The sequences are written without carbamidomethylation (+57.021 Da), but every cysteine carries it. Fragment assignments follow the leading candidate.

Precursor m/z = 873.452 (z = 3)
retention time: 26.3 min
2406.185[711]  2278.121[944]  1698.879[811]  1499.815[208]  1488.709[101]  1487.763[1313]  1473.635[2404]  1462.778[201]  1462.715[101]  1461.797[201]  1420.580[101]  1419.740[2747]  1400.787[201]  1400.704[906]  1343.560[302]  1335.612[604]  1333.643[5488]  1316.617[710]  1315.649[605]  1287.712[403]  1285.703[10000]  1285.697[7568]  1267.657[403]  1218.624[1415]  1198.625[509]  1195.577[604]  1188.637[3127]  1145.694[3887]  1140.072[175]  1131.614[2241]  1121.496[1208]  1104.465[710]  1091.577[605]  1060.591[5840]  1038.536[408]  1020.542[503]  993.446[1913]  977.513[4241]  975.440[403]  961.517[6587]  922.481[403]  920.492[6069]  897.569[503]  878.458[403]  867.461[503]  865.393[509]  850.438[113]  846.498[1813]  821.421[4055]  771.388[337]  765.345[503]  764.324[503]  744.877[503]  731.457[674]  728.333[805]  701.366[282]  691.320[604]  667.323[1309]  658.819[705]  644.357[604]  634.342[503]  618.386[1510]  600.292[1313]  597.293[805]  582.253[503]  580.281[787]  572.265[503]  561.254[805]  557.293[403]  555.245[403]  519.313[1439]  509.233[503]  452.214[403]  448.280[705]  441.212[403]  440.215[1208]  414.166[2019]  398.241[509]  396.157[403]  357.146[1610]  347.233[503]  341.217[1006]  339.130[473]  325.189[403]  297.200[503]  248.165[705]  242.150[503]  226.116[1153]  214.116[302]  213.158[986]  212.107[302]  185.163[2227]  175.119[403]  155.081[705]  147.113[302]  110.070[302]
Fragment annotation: [(147.113, "y1 +K"), (248.165, "y2 +T"), (347.233, "y3 +V"), (448.280, "y4 +T"), (519.313, "y5 +A"), (618.386, "y6 +V"), (731.457, "y7 +L"), (846.498, "y8 +D"), (961.517, "y9 +D"), (1060.591, "y10 +V"), (1131.614, "y11 +A"), (1188.637, "y12 +G"), (1285.697, "y13 +P"), (1400.704, "y14 +D"), (1487.763, "y15 +S"), (1698.879, "y18 +GPG"), (2278.121, "y24"), (2406.185, "y25 +Q"), (213.158, "b2 +VL"), (341.217, "b3 +Q"), (398.241, "b4 +G"), (821.421, "b8"), (920.492, "b9 +V"), (977.513, "b10 +G"), (1218.624, "b13 +PGS"), (1333.643, "b14 +D"), (667.323, "b14 2+"), (634.342, "y13-H2O 2+"), (557.293, "b12-H2O 2+"), (1315.649, "b14-H2O"), (1316.617, "b14-NH3"), (658.819, "b14-NH3 2+"), (185.163, "a2"), (867.461, "precursor-H2O 3+"), (155.081, "int GP"), (214.116, "int NV"), (226.116, "int PGA"), (242.150, "int LQ"), (325.189, "int PGAV"), (440.215, "int PGAVD"), (110.070, "immonium H")]
Top hit: VLQGATHNVGPGSDPGAVDDLVATVTK
Probability correct: 0.99
Modified residues: none
Elemental formula: C112H184N32O40
Monoisotopic mass: 2617.3348 Da
Explained intensity: 61%
Bond coverage: 21 of 26
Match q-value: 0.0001
Neutral mass: 2617.334 Da

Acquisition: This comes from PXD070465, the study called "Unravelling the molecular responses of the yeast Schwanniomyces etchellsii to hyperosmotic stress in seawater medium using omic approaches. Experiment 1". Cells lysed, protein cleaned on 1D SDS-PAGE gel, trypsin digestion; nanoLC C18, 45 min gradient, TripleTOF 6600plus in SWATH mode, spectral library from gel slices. Recorded for this sample: organism: Schwanniomyces etchellsii; strain: CECT 11406; material: yeast cells. Cleavage enzyme: trypsin. These spectra were measured on TripleTOF 6600+.